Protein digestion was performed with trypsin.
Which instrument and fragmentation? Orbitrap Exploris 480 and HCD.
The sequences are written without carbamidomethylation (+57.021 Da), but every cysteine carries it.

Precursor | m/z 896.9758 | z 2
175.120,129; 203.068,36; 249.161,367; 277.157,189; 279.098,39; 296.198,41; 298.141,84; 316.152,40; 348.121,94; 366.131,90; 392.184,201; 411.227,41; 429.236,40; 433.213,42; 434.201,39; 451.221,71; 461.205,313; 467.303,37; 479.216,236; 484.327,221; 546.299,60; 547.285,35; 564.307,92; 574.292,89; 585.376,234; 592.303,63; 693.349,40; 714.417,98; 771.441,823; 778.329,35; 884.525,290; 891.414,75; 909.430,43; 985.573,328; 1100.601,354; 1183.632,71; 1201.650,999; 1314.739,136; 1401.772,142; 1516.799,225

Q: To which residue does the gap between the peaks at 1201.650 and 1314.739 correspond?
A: Gap: 113.089 | Match: leucine or isoleucine (L/I) | Residue mass: 113.084

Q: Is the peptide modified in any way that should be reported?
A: Yes. Modification entry: deamidation on N11.

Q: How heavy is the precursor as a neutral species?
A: Computed: 1791.937 Da. Method: (m/z − 1.00728) × 2.

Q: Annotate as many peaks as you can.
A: 175.120 (y1 +R), 484.327 (y4 +PLV), 585.376 (y5 +T), 1100.601 (y10), 1201.650 (y11 +T), 1314.739 (y12 +I), 1401.772 (y13 +S), 1516.799 (y14 +D), 277.157 (b2 +IY), 392.184 (b3 +D), 479.216 (b4 +S), 592.303 (b5 +I), 693.349 (b6 +T), 467.303 (y4-NH3), 1183.632 (y11-H2O), 461.205 (b4-H2O), 574.292 (b5-H2O), 249.161 (a2), 451.221 (a4), 564.307 (a5), 203.068 (int. DS), 279.098 (int. YD), 298.141 (int. DSI-H2O), 316.152 (int. DSI), 348.121 (int. YDS-H2O), 366.131 (int. YDS)

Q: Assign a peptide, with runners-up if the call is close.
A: {"IYDSITETIGN[Deamidated]TPLVR": "high, 95%"}

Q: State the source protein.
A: cysteine synthase (SAMN05444581_10853, A0A1I3ZMD9, Methylocapsa palsarum), residues 23 to 38.

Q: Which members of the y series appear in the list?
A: y1, y4, y5, y10, y11, y12, y13 and y14.

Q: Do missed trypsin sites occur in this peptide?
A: No.